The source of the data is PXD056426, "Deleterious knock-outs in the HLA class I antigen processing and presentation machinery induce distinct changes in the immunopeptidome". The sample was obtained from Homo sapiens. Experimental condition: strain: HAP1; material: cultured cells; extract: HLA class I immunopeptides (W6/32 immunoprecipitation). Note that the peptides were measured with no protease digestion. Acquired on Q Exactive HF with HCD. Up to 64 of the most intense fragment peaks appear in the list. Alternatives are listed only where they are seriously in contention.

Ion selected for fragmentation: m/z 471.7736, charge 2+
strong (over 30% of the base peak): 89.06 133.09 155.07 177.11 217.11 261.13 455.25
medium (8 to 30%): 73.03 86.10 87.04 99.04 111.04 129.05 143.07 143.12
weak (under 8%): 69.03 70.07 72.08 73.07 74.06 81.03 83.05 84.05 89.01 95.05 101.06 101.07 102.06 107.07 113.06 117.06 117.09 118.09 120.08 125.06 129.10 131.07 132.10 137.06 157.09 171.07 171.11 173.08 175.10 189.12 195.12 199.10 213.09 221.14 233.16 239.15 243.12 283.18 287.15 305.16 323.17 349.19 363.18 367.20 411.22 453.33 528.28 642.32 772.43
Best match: GLIFVHSGI
Estimated confidence: 0.45
Alternative assignments: GLAERLNGL (0.10)
The fragments do not clearly separate these candidates.
Precursor neutral mass: 941.533 Da
Fragment annotation (best match):
ion	m/z
imm(V)	72.08
imm(L/I)	86.10
imm(F)	120.08
y1	132.10
a2	143.12
b2	171.11
y2	189.12
y7	772.43